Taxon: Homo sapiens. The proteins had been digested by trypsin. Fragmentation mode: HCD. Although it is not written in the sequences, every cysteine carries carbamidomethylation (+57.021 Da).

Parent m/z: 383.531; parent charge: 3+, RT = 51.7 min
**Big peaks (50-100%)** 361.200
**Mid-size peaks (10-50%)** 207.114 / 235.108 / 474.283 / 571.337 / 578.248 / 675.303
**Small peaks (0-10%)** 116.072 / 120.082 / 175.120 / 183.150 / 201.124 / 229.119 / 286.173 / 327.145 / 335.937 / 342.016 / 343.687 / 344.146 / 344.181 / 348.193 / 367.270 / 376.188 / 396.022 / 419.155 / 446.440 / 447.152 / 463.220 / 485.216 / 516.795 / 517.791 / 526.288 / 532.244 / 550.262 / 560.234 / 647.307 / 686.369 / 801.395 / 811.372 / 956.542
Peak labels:
- 175.120: y1
- 361.200: y2
- 474.283: y3
- 571.337: y4
- 286.173: y4++
- 686.369: y5
- 343.687: y5++
- 801.395: y6
- 235.108: b2
- 348.193: b3
- 463.220: b4
- 578.248: b5
- 675.303: b6
- 560.234: b5-H2O
- 207.114: a2
- 647.307: a6
- 201.124: internal LD-CO
- 229.119: internal LD
- 344.146: internal LDD
- 376.188: internal FLD
- 120.082: immonium F
Putative peptide: SFLDDPIWR
Est. probability: 0.99
Modifications: none; Theoretical neutral mass: 1147.5662 Da; Matched intensity: 88%; Observed mass: 1147.571 Da; Order not fixed by the main ion series: S1-F2